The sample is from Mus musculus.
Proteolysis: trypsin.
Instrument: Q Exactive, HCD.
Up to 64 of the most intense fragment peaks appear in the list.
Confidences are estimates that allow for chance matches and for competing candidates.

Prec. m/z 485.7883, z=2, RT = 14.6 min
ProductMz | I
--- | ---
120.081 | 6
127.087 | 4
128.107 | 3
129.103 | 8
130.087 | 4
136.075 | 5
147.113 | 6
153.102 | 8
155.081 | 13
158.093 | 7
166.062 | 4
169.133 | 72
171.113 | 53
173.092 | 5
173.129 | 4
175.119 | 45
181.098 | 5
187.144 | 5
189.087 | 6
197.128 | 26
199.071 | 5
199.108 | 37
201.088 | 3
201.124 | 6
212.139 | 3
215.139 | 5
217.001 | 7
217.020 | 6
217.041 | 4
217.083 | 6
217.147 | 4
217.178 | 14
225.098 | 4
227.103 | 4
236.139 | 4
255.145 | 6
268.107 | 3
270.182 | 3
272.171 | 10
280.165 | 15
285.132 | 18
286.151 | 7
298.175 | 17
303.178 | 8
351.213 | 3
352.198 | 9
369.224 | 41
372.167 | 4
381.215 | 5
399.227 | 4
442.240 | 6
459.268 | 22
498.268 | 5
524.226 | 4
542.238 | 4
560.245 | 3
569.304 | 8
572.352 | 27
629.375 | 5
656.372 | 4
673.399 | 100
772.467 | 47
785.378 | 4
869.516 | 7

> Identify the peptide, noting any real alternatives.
{"TPVTLK[+27.9949]QR": "fairly high, 90%"}

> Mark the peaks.
158.093 → y1-NH3
169.133 → int(PV-CO)
171.113 → a2
173.129 → int(VT-CO)
175.119 → y1
181.098 → b2-H2O
187.144 → int(TL-CO)
197.128 → int(PV)
199.108 → b2
201.124 → int(VT)
215.139 → int(TL)
270.182 → a3
280.165 → b3-H2O
286.151 → y2-NH3
298.175 → b3
303.178 → y2
381.215 → b4-H2O
399.227 → b4
442.240 → y3-NH3
459.268 → y3
572.352 → y4
656.372 → y5-NH3
673.399 → y5
772.467 → y6
869.516 → y7